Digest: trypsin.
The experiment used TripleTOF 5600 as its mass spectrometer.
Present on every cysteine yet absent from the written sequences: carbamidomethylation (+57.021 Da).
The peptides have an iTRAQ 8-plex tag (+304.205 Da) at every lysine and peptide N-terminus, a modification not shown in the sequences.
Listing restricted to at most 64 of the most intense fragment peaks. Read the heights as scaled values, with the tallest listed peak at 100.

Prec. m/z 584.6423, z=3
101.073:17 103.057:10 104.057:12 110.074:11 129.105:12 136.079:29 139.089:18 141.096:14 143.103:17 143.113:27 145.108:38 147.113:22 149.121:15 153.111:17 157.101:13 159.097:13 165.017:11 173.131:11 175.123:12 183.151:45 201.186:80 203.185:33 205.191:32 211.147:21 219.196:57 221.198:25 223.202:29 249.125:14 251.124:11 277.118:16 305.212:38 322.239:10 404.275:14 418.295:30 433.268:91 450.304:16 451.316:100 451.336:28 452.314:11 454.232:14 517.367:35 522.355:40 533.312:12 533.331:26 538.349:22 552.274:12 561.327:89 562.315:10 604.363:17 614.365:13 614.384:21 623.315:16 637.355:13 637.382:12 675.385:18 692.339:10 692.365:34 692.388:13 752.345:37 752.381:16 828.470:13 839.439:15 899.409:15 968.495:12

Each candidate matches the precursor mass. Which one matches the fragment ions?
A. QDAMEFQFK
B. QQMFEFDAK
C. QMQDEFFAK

B

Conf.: 99%
Peak assignments:
305.21 → intact tag
433.27 → b_1
451.32 → y_1
522.36 → y_2
533.33 → a_2
561.33 → b_2
637.38 → y_3
692.37 → b_3
839.44 → b_4
968.50 → b_5